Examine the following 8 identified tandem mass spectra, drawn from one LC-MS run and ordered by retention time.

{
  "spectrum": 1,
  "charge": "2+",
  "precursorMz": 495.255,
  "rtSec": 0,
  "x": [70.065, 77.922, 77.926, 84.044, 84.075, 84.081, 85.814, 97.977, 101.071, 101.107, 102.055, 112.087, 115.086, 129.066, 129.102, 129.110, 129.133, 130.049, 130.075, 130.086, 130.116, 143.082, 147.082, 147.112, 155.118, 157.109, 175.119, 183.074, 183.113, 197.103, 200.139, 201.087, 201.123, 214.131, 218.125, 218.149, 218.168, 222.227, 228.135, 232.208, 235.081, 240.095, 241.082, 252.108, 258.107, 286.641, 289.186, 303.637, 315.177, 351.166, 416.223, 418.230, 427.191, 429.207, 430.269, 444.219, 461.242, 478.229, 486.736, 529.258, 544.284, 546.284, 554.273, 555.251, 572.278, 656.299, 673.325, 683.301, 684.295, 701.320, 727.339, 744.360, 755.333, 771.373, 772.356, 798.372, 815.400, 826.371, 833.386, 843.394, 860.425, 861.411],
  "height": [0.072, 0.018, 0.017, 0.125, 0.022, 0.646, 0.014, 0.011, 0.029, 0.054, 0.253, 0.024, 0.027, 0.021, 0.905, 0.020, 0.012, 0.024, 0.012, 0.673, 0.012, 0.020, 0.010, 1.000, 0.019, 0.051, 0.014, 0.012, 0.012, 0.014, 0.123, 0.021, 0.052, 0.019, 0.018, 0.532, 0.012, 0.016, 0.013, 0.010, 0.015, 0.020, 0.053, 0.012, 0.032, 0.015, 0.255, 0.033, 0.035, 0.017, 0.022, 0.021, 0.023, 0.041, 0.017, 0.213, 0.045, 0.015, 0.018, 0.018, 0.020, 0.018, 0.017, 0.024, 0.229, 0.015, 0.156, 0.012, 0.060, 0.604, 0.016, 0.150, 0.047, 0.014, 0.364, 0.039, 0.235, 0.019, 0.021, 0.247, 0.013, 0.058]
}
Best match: RGTEQEAAK
Confidence: 0.99
Share of listed intensity explained: 90% | Species: Homo sapiens | Measured neutral mass: 988.495 Da
Marked peaks:
84.044 → imm(E-H2O)
84.081 → imm(K-NH3)
101.071 → imm(Q)
101.107 → imm(K)
102.055 → imm(E)
112.087 → imm(R-NH3)
115.086 → internal-AA-CO
129.102 → y1-H2O
130.086 → y1-NH3
143.082 → internal-AA
147.112 → y1
183.074 → internal-EA-H2O
197.103 → b2-NH3
200.139 → y2-H2O
201.087 → internal-EA
201.123 → y2-NH3
214.131 → b2
218.149 → y2
258.107 → internal-EQ
286.641 → b5^2
289.186 → y3
315.177 → b3
351.166 → b6^2
416.223 → a4
418.230 → y4
427.191 → b4-NH3
444.219 → b4
486.736 → precursor-NH3^2
529.258 → y5-NH3
544.284 → a5
546.284 → y5
554.273 → b5-H2O
555.251 → b5-NH3
572.278 → b5
673.325 → a6
683.301 → b6-H2O
684.295 → b6-NH3
701.320 → b6
744.360 → a7
755.333 → b7-NH3
772.356 → b7
815.400 → a8
826.371 → b8-NH3
843.394 → b8

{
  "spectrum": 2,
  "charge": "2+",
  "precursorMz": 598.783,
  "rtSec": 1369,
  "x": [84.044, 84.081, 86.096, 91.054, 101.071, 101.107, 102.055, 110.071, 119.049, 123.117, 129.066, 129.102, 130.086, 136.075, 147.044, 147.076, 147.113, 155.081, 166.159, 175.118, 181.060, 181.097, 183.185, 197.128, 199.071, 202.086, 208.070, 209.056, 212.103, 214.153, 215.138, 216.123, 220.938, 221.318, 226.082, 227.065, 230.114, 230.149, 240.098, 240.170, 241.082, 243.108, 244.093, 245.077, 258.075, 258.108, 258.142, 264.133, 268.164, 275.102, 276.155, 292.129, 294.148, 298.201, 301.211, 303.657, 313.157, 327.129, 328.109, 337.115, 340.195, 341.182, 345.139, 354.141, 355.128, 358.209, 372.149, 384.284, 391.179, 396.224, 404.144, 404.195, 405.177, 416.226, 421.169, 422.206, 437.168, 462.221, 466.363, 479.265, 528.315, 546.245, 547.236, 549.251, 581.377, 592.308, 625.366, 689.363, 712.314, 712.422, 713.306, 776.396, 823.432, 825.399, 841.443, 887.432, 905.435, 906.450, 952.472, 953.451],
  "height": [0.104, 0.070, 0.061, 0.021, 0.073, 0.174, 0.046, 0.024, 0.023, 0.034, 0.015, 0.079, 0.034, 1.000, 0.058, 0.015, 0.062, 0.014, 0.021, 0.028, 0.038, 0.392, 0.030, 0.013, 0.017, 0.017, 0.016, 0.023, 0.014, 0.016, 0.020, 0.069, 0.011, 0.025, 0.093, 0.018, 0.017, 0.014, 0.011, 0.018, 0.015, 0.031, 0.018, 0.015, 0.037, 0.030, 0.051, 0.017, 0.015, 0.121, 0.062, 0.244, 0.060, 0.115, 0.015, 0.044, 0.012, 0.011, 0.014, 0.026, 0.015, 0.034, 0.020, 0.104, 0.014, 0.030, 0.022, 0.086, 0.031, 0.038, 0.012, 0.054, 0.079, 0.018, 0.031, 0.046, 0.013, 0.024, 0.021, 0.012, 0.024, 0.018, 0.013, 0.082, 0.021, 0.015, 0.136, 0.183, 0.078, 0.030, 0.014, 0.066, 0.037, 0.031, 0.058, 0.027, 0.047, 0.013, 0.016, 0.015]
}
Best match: YQESPGIQM(+15.99)K
Confidence: 0.99
Share of listed intensity explained: 56% | Species: Homo sapiens | Measured neutral mass: 1195.551 Da
Marked peaks:
84.044 → imm(E-H2O)
84.081 → imm(K-NH3)
86.096 → imm(L/I)
101.071 → imm(Q)
101.107 → imm(K)
102.055 → imm(E)
129.102 → y1-H2O
130.086 → y1-NH3
136.075 → imm(Y)
147.113 → y1
230.149 → y2-CH4SO
264.133 → a2
268.164 → internal-PGI
275.102 → b2-NH3
292.129 → b2
294.148 → y2
327.129 → internal-QES-H2O
345.139 → internal-QES
358.209 → y3-CH4SO
396.224 → internal-PGIQ
404.144 → b3-NH3
404.195 → y3-H2O
405.177 → y3-NH3
421.169 → b3
422.206 → y3
528.315 → y5-CH4SO
592.308 → y5
625.366 → y6-CH4SO
689.363 → y6
776.396 → y7
841.443 → y8-CH4SO
887.432 → y8-H2O
905.435 → y8
Probably co-isolated: ENQIYSADEK, 2+, precursor 598.77. Ions: b2 244.093, y2 276.155, b3 372.149, y3 391.179, y4 462.221, y5 549.251, y6 712.314, y7 825.399, y8 953.451

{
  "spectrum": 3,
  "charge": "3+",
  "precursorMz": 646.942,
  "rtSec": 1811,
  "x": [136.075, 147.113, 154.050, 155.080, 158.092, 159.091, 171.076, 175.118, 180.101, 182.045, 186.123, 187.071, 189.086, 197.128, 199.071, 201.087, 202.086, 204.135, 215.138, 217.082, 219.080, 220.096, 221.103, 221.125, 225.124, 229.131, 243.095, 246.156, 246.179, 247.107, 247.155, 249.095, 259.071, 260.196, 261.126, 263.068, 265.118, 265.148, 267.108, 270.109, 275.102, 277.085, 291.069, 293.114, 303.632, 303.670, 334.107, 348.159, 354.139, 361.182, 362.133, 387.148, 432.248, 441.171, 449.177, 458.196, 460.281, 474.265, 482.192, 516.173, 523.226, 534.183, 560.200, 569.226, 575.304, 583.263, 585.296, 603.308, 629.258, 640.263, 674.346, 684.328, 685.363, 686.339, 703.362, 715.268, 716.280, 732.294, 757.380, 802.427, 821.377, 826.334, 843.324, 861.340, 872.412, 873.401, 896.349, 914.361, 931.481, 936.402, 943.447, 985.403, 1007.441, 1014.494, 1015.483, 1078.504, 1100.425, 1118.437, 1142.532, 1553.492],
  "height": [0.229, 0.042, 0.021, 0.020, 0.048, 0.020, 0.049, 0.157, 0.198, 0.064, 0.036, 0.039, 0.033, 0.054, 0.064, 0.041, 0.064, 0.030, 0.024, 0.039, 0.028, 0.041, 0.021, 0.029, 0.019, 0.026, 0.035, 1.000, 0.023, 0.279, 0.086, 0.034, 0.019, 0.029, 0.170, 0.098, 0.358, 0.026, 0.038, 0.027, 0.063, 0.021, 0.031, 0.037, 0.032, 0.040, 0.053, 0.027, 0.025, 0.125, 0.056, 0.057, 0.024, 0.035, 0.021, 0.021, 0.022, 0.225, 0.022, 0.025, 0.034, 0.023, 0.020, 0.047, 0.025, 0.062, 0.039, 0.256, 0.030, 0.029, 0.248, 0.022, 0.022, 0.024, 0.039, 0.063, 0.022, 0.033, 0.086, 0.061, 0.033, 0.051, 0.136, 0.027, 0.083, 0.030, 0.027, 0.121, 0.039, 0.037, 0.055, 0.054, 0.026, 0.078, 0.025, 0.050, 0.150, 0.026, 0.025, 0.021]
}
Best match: EYSSEHQAADM(+15.99)AEIDAR
Confidence: 0.99
Share of listed intensity explained: 60% | Species: Homo sapiens | Measured neutral mass: 1937.804 Da
Marked peaks:
136.075 → imm(Y)
158.092 → y1-NH3
175.118 → y1
187.071 → internal-AD
201.087 → internal-AE
219.080 → internal-M(+15.99)A
229.131 → y2-NH3
246.156 → y2
249.095 → internal-EH-H2O
263.068 → internal-DM(+15.99)
265.118 → a2
267.108 → internal-EH
275.102 → b2-H2O
293.114 → b2
334.107 → internal-ADM(+15.99)
354.139 → internal-SEH
361.182 → y3
362.133 → b3-H2O
441.171 → internal-SSEH
474.265 → y4
585.296 → y5-H2O
603.308 → y5
674.346 → y6
715.268 → b6-H2O
757.380 → y7-CH4SO
821.377 → y7
843.324 → b7-H2O
861.340 → b7
872.412 → y8-CH4SO
914.361 → b8-H2O
936.402 → y8
943.447 → y9-CH4SO
985.403 → b9-H2O
1007.441 → y9
1100.425 → b10-H2O
1118.437 → b10
Probably co-isolated: SEM(+15.99)EVQDAELK, 2+, precursor 647.79. Ions: y1 147.113, b2 217.082, y2 260.196, y5 575.304, y6 703.362, y7 802.427, y9 1078.504

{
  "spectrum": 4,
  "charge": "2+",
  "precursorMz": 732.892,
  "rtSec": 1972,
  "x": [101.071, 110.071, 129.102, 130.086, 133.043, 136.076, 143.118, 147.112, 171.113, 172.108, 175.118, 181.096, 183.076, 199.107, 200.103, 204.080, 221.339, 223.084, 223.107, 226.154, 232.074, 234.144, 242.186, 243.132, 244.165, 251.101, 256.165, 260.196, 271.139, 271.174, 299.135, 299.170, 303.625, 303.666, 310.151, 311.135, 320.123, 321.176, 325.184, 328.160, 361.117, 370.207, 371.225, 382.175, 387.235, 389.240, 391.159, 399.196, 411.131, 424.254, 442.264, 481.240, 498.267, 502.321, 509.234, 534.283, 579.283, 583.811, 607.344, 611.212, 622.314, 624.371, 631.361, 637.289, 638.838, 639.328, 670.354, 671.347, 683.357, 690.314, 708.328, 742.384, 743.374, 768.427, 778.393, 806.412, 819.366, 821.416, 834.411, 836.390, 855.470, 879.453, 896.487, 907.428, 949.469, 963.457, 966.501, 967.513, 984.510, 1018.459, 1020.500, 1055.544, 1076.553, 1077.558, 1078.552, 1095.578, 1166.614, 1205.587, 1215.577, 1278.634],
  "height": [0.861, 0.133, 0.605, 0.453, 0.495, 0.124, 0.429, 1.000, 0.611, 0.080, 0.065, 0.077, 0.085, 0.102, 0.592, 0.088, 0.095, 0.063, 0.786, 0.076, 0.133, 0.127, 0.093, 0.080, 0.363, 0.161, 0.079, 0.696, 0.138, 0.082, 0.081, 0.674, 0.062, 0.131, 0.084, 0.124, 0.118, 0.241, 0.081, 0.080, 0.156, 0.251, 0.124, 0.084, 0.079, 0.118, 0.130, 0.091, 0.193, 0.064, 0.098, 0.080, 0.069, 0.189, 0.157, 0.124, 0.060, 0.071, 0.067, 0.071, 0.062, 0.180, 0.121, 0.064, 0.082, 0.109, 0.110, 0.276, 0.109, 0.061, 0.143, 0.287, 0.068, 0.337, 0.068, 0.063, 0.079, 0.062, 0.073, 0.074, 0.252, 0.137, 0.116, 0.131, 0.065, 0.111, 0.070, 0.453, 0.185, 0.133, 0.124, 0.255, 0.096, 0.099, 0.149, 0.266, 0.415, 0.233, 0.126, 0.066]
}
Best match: VAQAQAQHELEIK
Confidence: 0.99
Share of listed intensity explained: 57% | Species: Homo sapiens | Measured neutral mass: 1463.769 Da
Marked peaks:
101.071 → imm(Q)
110.071 → imm(H)
129.102 → y1-H2O
130.086 → y1-NH3
143.118 → a2
147.112 → y1
171.113 → b2
172.108 → internal-AQ-CO
200.103 → internal-AQ
242.186 → y2-H2O
243.132 → internal-EL
260.196 → y2
271.139 → internal-AQA
271.174 → a3
299.170 → b3
328.160 → internal-QAQ
370.207 → b4
371.225 → y3-H2O
389.240 → y3
399.196 → internal-AQAQ
481.240 → b5-NH3
498.267 → b5
502.321 → y4
509.234 → internal-HELE
583.811 → y10^2
631.361 → y5
638.838 → y11-H2O^2
639.328 → y11-NH3^2
683.357 → y12^2
768.427 → y6
834.411 → b8
879.453 → y7-NH3
896.487 → y7
963.457 → b9
967.513 → y8
1076.553 → b10
1077.558 → y9-H2O
1078.552 → y9-NH3
1095.578 → y9
1166.614 → y10
1205.587 → b11
Probably co-isolated: SYC(+57.02)AEIAHNVSSK, 2+, precursor 733.34. Ions: y2 234.144, b2 251.101, y3 321.176, b3 411.131, y5 534.283, b5 611.212, y6 671.347, y7 742.384, y8 855.470, y9 984.510, y10 1055.544, y11 1215.577

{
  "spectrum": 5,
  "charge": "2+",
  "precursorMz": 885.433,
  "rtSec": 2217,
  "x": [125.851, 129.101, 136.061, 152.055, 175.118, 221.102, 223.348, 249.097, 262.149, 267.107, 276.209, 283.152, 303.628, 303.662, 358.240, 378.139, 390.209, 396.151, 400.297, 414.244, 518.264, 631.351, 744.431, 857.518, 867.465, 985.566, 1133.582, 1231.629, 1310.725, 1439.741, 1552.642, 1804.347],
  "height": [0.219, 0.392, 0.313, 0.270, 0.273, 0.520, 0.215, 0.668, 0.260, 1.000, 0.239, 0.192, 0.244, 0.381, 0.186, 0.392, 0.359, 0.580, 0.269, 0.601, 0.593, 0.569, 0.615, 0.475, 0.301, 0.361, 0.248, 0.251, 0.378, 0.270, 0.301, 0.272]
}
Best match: EHEQNM(+15.99)QLLLQQSR
Confidence: 0.99
Share of listed intensity explained: 50% | Species: Homo sapiens | Measured neutral mass: 1768.851 Da
Marked peaks:
175.118 → y1
249.097 → b2-H2O
262.149 → y2
267.107 → b2
378.139 → b3-H2O
390.209 → y3
396.151 → b3
518.264 → y4
631.351 → y5
744.431 → y6
857.518 → y7
985.566 → y8

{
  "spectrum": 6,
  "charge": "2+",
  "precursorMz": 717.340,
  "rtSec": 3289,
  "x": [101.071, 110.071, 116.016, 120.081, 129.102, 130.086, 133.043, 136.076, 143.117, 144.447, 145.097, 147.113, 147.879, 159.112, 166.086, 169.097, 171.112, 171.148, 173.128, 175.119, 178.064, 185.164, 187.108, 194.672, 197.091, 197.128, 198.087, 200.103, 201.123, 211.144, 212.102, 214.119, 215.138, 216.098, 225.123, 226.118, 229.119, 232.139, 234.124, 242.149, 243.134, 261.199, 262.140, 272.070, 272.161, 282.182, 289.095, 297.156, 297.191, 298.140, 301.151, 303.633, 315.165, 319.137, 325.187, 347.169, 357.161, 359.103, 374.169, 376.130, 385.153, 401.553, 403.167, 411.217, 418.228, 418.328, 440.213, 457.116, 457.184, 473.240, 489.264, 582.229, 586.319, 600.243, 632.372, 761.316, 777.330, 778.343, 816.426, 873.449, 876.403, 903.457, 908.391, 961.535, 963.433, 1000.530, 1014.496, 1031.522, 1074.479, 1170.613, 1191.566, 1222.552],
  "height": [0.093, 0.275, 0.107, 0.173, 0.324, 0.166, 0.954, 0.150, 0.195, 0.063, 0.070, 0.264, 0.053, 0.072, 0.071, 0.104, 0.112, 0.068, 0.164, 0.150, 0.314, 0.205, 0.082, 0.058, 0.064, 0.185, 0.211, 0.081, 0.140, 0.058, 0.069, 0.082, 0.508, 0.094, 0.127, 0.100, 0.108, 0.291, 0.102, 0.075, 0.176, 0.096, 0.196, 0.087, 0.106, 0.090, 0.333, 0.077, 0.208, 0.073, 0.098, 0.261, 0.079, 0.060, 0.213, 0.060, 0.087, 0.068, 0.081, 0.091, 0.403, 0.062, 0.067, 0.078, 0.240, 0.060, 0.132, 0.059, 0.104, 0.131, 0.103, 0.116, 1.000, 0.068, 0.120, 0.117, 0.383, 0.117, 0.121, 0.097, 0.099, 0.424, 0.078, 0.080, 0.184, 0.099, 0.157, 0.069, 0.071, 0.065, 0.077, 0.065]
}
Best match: ELC(+57.02)QSVMPAGVDK
Confidence: 0.99
Share of listed intensity explained: 45% | Species: Homo sapiens | Measured neutral mass: 1432.665 Da
Marked peaks:
101.071 → imm(Q)
129.102 → y1-H2O
130.086 → y1-NH3
133.043 → imm(C(cam))
147.113 → y1
215.138 → a2
225.123 → b2-H2O
226.118 → internal-PAG
243.134 → b2
262.140 → y2
297.156 → internal-QSV-H2O
315.165 → internal-QSV
325.187 → internal-PAGV
357.161 → internal-MPAG
376.130 → internal-C(+57.02)QS
385.153 → b3-H2O
403.167 → b3
418.228 → y4
440.213 → internal-PAGVD
489.264 → y5
586.319 → y6
600.243 → b5-H2O
816.426 → y8
903.457 → y9
1014.496 → y10-NH3
1031.522 → y10
1191.566 → y11

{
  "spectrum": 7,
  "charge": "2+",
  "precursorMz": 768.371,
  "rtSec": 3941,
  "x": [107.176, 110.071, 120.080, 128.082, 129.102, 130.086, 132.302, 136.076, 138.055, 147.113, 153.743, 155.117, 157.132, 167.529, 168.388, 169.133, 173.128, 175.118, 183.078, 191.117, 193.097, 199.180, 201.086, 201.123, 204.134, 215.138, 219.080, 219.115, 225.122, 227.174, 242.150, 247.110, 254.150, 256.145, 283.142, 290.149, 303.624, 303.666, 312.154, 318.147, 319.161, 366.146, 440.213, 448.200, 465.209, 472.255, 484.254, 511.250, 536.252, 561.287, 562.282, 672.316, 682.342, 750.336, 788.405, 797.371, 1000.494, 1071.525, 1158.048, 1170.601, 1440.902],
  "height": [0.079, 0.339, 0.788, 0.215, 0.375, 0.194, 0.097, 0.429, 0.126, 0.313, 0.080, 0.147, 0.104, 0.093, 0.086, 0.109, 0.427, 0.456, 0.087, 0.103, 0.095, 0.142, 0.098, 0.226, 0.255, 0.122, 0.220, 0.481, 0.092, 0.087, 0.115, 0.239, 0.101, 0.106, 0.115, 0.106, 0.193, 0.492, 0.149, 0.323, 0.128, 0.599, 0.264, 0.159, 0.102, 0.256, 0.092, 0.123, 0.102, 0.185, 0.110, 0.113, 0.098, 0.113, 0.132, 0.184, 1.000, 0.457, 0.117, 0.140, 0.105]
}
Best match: FAM(+15.99)VAPDVQIEDGK
Confidence: 0.99
Share of listed intensity explained: 56% | Species: Homo sapiens | Measured neutral mass: 1534.727 Da
Marked peaks:
120.080 → imm(F)
129.102 → y1-H2O
130.086 → y1-NH3
147.113 → y1
191.117 → a2
204.134 → y2
219.080 → internal-AM(+15.99)
219.115 → b2
242.150 → internal-QI
247.110 → internal-M(+15.99)V
312.154 → internal-PDV
318.147 → internal-AM(+15.99)V
319.161 → y3
366.146 → b3
440.213 → internal-PDVQ
448.200 → y4
465.209 → b4
472.255 → b5-CH4SO
536.252 → b5
561.287 → y5
672.316 → y6-NH3
682.342 → internal-PDVQIE
788.405 → y7
1000.494 → y9
1071.525 → y10
1170.601 → y11

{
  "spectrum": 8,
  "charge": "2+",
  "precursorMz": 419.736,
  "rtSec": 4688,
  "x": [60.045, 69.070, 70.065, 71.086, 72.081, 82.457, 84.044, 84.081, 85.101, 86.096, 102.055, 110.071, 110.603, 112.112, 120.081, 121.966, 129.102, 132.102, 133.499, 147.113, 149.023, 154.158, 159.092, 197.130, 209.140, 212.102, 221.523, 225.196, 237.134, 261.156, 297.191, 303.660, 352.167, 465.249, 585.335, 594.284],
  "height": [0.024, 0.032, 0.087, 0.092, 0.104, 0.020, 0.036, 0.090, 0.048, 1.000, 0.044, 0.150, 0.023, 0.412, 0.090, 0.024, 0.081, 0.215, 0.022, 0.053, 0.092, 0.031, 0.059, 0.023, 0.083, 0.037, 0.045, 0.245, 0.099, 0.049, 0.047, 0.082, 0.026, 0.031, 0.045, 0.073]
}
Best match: HVDLEIL
Confidence: 0.95
Share of listed intensity explained: 50% | Species: Homo sapiens | Measured neutral mass: 837.457 Da
Marked peaks:
72.081 → imm(V)
84.044 → imm(E-H2O)
86.096 → imm(L/I)
102.055 → imm(E)
110.071 → imm(H)
132.102 → y1
209.140 → a2
237.134 → b2
352.167 → b3
465.249 → b4
594.284 → b5

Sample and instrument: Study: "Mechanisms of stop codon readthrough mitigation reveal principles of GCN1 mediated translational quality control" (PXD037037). Organisms in this study: Caenorhabditis elegans and Homo sapiens. Enzyme: trypsin. Precursors were fragmented using HCD; instrument: Q Exactive HF.